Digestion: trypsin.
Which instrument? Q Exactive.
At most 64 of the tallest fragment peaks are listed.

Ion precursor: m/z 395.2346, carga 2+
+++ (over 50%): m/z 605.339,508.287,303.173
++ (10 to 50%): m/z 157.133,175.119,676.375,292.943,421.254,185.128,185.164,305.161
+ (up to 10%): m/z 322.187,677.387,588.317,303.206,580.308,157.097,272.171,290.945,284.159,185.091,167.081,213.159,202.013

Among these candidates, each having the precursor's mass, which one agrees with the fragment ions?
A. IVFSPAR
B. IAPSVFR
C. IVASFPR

Candidate B: IAPSVFR. b and y ions that find a matching peak: 3 for A, 8 for B and 4 for C.

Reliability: 99%
Fragment assignments: internal-PS-CO (157.097); a2 (157.133); internal-PS-H2O (167.081); y1 (175.119); internal-PS (185.091); b2 (185.128); internal-PSV (284.159); y5++ (303.173); y2-NH3 (305.161); y2 (322.187); y3 (421.254); y4 (508.287); y5-NH3 (588.317); y5 (605.339); y6 (676.375)